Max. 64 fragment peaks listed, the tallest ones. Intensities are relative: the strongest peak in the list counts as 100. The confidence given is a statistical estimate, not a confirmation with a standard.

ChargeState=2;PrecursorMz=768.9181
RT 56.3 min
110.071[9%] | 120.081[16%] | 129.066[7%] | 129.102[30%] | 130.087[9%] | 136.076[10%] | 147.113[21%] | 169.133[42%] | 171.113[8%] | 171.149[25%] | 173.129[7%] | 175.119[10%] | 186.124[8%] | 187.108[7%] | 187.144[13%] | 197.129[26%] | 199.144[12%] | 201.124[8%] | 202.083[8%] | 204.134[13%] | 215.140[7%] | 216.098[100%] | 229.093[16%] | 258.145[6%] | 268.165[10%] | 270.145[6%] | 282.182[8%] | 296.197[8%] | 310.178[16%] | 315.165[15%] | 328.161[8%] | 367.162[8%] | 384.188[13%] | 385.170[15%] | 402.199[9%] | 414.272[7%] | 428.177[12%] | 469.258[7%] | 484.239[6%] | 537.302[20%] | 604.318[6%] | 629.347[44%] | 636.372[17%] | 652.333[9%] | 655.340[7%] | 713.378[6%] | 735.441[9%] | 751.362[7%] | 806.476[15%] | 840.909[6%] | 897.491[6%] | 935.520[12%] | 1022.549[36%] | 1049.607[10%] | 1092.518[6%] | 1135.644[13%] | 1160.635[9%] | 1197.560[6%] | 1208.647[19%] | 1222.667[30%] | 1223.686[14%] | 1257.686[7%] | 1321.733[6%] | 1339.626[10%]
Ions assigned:
129.102,y1-H2O
130.087,y1-NH3
136.076,imm Y
147.113,y1
171.113,internal AV
171.149,internal VV-CO
173.129,internal SL-CO
187.108,internal VS
199.144,internal VV
201.124,internal SL
216.098,b2
310.178,y2
315.165,b3
384.188,b4-H2O
385.170,b4-NH3
402.199,b4
537.302,y4
636.372,y5
735.441,y6
806.476,y7
935.520,y8
1022.549,y9
1135.644,y10
1222.667,y11
1321.733,y12
Plausible peptides:
1. TNVSLSEAVVNIYK, 0.99
Calculated monoisotopic mass: 1535.8195 Da; Mass error: +1.4 ppm; Explained intensity: 52%; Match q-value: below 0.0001; Observed mass: 1535.822 Da

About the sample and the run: The sample comes from Maribacter sp. MAR_2009_72. Conditions of this sample: strain: MAR_2009_72 (DSM 29384); material: cells; medium: HaHa_100V with 0.3 g/L casamino acids; treatment: galactose; dose: 2 g/L; time: harvest at OD600 0.25. Peptides were produced with trypsin as the protease. Setup: Q Exactive HF, HCD.